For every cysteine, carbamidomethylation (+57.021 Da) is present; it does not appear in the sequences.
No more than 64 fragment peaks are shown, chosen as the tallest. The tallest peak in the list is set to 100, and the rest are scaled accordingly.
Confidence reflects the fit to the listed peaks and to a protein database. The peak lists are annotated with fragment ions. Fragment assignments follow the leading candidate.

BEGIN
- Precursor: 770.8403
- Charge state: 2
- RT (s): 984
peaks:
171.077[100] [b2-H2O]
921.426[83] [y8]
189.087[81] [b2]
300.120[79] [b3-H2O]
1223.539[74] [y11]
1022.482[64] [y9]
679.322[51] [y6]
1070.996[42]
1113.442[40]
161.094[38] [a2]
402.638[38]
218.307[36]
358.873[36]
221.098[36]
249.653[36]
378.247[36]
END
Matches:
#1 STESNTNQDTNTTK | highly likely, 90%
Formula: C58H97N19O30
Precursor error: +0.8 ppm
Share of listed intensity explained: 66%
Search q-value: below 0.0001
Neutral mass: 1539.666 Da

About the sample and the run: The analysed material came from Staphylococcus aureus. Sample conditions: material: cytoplasmic proteins; method: label-free nanoLC-MS/MS. Proteolysis was carried out with trypsin.